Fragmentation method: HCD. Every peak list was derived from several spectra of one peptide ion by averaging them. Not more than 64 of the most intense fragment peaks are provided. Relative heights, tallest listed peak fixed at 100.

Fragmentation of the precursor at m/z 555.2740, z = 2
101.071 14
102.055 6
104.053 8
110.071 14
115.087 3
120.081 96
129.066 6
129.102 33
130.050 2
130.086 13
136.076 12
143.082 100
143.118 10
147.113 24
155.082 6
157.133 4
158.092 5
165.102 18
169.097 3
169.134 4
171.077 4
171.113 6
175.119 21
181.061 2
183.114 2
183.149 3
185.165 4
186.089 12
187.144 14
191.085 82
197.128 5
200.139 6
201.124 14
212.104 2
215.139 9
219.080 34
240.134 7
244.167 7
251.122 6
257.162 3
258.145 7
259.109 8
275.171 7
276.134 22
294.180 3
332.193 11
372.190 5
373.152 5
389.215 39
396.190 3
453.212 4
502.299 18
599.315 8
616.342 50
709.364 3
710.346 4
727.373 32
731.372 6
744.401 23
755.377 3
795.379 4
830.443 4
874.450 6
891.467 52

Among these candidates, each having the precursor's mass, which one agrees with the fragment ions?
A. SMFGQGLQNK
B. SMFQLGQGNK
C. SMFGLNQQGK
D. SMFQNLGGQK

Option D, SMFQNLGGQK.

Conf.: 99%
What each peak is:
101.071 immonium Q
104.053 immonium M
120.081 immonium F
129.102 y(1)-H2O
130.086 y(1)-NH3
143.118 internal LG-CO
147.113 y(1)
158.092 internal GQ-CO
171.113 internal LG
186.089 internal GQ
191.085 a(2)
219.080 b(2)
257.162 y(2)-H2O
258.145 y(2)-NH3
275.171 y(2)
276.134 internal FQ
332.193 y(3)
372.190 y(4)-NH3
389.215 y(4)
502.299 y(5)
599.315 y(6)-NH3
616.342 y(6)
727.373 y(7)-NH3
744.401 y(7)
874.450 y(8)-NH3
891.467 y(8)